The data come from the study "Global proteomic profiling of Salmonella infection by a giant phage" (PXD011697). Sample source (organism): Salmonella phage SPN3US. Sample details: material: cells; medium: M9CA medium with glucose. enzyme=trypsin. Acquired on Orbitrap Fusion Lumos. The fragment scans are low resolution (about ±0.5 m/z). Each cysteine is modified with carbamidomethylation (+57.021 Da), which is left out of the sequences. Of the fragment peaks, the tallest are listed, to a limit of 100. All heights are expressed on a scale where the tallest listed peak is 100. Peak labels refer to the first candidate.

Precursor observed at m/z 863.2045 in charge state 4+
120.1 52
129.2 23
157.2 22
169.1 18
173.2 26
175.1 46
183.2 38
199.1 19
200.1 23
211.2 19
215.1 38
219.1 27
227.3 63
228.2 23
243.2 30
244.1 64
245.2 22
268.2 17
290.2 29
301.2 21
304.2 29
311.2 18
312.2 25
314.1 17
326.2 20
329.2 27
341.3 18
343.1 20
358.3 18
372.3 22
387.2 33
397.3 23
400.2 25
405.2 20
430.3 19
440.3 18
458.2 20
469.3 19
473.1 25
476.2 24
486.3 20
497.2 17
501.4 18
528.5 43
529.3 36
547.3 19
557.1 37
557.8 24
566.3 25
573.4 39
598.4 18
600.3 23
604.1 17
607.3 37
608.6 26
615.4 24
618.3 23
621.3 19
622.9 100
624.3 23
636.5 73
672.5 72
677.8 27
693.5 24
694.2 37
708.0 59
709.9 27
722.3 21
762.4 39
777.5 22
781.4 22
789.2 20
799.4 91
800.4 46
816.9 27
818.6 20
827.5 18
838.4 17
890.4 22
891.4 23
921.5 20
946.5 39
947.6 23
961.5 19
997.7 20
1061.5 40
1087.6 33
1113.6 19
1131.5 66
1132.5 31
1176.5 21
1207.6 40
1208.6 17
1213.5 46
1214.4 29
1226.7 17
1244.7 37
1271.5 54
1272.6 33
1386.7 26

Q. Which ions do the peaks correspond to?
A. 799.4: y7+, 636.5: y11++, 1131.5: b12+, 1271.5: y11+, 120.1: immonium F, 800.4: y7+ M+1, 175.1: y1+, 528.5: b5+, 1061.5: y9+, 573.4: y5+, 762.4: b7+, 946.5: y8+, 1244.7: b13+, 1272.6: y11+ M+1, 387.2: y3+, 1132.5: b12+ M+1, 816.9: b17++, 709.9: y12++, 400.2: y7++, 615.4: b6+, 947.6: y8+ M+1, 781.4: y7-H2O+ or b16++, 486.3: y4+, 469.3: y4-NH3+, 1113.6: b12-H2O+, 358.3: b3+, 1226.7: b13-H2O+, 838.4: y15++

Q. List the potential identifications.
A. FPIGISFPAGSGLVAFAAATGVM[Oxidation]PLDM[Oxidation]PESVLVR
Match probability: 98%

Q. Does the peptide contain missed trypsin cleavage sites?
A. No site was missed.

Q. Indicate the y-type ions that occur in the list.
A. y1, y3, y4, y5, y7, y8, y9, y11, y12 and y15.